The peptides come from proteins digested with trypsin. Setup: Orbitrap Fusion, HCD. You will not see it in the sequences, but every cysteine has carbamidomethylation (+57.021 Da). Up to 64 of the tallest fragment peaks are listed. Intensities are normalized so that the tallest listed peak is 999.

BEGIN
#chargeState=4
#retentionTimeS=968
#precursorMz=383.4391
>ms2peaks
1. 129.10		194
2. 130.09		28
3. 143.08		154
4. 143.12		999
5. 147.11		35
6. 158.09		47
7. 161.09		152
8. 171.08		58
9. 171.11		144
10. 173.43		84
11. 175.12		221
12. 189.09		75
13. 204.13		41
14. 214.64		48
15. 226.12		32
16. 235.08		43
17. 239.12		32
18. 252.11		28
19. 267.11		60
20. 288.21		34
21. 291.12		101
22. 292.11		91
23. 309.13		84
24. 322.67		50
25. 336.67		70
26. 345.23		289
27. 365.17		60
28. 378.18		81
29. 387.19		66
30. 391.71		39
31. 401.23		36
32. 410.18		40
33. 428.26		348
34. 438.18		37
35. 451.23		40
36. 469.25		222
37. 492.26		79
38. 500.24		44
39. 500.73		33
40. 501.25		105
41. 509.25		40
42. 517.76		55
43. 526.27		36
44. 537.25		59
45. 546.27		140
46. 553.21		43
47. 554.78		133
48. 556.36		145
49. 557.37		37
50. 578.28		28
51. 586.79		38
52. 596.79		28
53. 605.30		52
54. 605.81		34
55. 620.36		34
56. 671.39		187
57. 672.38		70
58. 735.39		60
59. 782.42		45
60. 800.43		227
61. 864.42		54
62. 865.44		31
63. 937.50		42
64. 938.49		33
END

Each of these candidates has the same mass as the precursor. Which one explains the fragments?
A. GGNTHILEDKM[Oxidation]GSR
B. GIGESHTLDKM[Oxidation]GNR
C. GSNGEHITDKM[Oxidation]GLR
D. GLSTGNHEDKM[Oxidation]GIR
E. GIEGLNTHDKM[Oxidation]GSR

The answer is D.

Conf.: 0.99
Peak labels: 143.12 a2, 158.09 y1-NH3, 171.11 b2, 175.12 y1, 288.21 y2, 309.13 int. GNH, 345.23 y3, 410.18 int. TGNH, 428.26 y4-CH4SO, 469.25 y8-CH4SO^2, 492.26 y4, 501.25 y8^2, 554.78 y10-CH4SO^2, 556.36 y5-CH4SO, 586.79 y10^2, 620.36 y5, 671.39 y6-CH4SO, 735.39 y6, 800.43 y7-CH4SO, 864.42 y7